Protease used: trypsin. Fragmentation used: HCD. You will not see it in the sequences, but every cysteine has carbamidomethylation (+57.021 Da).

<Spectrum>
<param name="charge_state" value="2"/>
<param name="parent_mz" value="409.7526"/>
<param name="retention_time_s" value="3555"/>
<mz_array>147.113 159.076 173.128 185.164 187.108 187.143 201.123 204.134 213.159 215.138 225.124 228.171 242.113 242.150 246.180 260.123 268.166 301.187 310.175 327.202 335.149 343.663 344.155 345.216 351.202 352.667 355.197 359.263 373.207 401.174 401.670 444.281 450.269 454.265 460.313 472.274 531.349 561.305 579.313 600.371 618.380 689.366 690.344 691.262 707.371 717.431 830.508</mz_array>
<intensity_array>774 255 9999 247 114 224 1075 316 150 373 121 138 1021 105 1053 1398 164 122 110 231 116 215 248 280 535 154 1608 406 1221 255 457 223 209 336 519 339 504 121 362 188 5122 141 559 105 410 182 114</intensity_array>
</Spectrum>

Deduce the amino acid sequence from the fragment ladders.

Precursor at m/z 409.7526 and 2+, hence neutral mass 817.491 Da.

y ions: C-terminus first, starting mass water plus a proton (19.018):
y1 147.113: +128.095 = K
y2 246.180: +99.067 = V
y3 359.263: +113.083 = L/I
y4 460.313: +101.050 = T
y5 531.349: +71.036 = A
y6 618.380: +87.031 = S
Last y ion to MH+: 200.12 = possibly L/I + S, or T + V

The steps fix <200.12>SATLVK, where a mass stands for residues that they leave open. L is written for L/I.

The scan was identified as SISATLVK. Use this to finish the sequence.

200.12 = SI (calculated 200.116)
The whole peptide comes to 817.491 Da, against 817.491 measured.

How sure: secure
Annotated peaks:
| m/z | ion |
|---|---|
| 147.113 | y1+ |
| 246.180 | y2+ |
| 359.263 | y3+ |
| 460.313 | y4+ |
| 531.349 | y5+ |
| 618.380 | y6+ |
| 201.123 | b2+ |
| 228.171 | y2-H2O+ |
| 600.371 | y6-H2O+ |
| 173.128 | a2+ |
| 159.076 | internal-SA |
| 185.164 | internal-LV-CO |
| 187.143 | internal-TL-CO |
| 213.159 | internal-LV |
| 215.138 | internal-TL |
| 242.113 | internal-SAT-H2O |
| 260.123 | internal-SAT |
| 373.207 | internal-ISAT |